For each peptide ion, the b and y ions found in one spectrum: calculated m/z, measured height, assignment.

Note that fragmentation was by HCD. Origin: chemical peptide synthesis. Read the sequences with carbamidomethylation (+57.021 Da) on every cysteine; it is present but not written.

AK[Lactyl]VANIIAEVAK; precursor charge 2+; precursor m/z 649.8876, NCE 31
mz[147.113]=8 [y1]
mz[218.150]=10 [y2]
mz[272.160]=100 [b2]
mz[317.218]=9 [y3]
mz[371.229]=32 [b3]
mz[372.237]=5 [y7++]
mz[391.742]=1 [b7++]
mz[427.261]=2 [b8++]
mz[442.266]=7 [b4]
mz[446.261]=9 [y4]
mz[464.777]=1 [y9++]
mz[517.298]=13 [y5]
mz[556.309]=1 [b5]
mz[630.382]=17 [y6]
mz[669.393]=5 [b6]
mz[743.466]=8 [y7]
mz[853.514]=1 [b8]
mz[857.509]=12 [y8]
mz[928.546]=41 [y9]
mz[1027.615]=46 [y10]
mz[1081.625]=1 [b10]

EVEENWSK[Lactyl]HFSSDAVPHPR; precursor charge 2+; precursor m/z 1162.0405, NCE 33
mz[175.119]=22 [y1]
mz[229.118]=23 [b2]
mz[506.283]=100 [y4]
mz[676.389]=61 [y6]
mz[965.480]=49 [y9]
mz[1112.548]=63 [y10]
mz[1249.607]=60 [y11]
mz[1536.755]=34 [y13]

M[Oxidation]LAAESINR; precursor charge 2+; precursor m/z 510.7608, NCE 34
mz[175.119]=31 [y1]
mz[261.127]=31 [b2]
mz[289.162]=3 [y2]
mz[332.164]=20 [b3]
mz[402.246]=4 [y3]
mz[489.278]=29 [y4]
mz[618.321]=21 [y5]
mz[689.358]=57 [y6]
mz[760.395]=100 [y7]
mz[873.479]=14 [y8]

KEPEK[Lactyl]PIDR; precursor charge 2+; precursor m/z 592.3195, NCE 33
mz[175.119]=17 [y1]
mz[250.645]=1 [y4++]
mz[258.145]=8 [b2]
mz[290.146]=1 [y2]
mz[350.703]=2 [y5++]
mz[403.230]=1 [y3]
mz[415.224]=1 [y6++]
mz[463.751]=65 [y7++]
mz[484.240]=1 [b4]
mz[500.283]=29 [y4]
mz[528.272]=1 [y8++]
mz[684.356]=2 [b5]
mz[700.399]=19 [y5]
mz[829.441]=10 [y6]
mz[926.494]=100 [y7]
mz[1009.520]=1 [b8]
mz[1055.537]=14 [y8]

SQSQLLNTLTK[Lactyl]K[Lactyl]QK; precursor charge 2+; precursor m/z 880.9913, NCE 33
mz[147.113]=38 [y1]
mz[216.098]=100 [b2]
mz[275.171]=16 [y2]
mz[303.130]=9 [b3]
mz[431.188]=14 [b4]
mz[475.287]=46 [y3]
mz[544.273]=19 [b5]
mz[657.357]=9 [b6]
mz[675.404]=28 [y4]
mz[776.451]=32 [y5]
mz[889.535]=35 [y6]
mz[990.583]=35 [y7]
mz[1104.626]=71 [y8]
mz[1217.710]=67 [y9]
mz[1330.794]=27 [y10]
mz[1545.885]=13 [y12]

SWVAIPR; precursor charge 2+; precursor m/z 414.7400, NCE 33
mz[175.119]=17 [y1]
mz[272.172]=21 [y2]
mz[274.119]=43 [b2]
mz[373.187]=2 [b3]
mz[385.256]=10 [y3]
mz[456.293]=58 [y4]
mz[555.361]=100 [y5]
mz[741.441]=1 [y6]

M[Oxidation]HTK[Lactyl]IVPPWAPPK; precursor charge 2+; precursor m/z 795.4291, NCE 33
mz[147.113]=6 [y1]
mz[244.166]=26 [y2]
mz[285.102]=25 [b2]
mz[341.218]=100 [y3]
mz[386.149]=7 [b3]
mz[399.713]=2 [b6++]
mz[412.255]=9 [y4]
mz[448.239]=6 [b7++]
mz[496.765]=2 [b8++]
mz[586.265]=12 [b4]
mz[598.335]=1 [y5]
mz[695.388]=3 [y6]
mz[699.349]=28 [b5]
mz[721.911]=2 [y12++]
mz[792.440]=40 [y7]
mz[798.418]=36 [b6]
mz[891.509]=7 [y8]
mz[895.471]=1 [b7]
mz[1004.593]=5 [y9]
mz[1178.603]=2 [b9]
mz[1204.709]=5 [y10]
mz[1249.640]=7 [b10]
mz[1305.757]=8 [y11]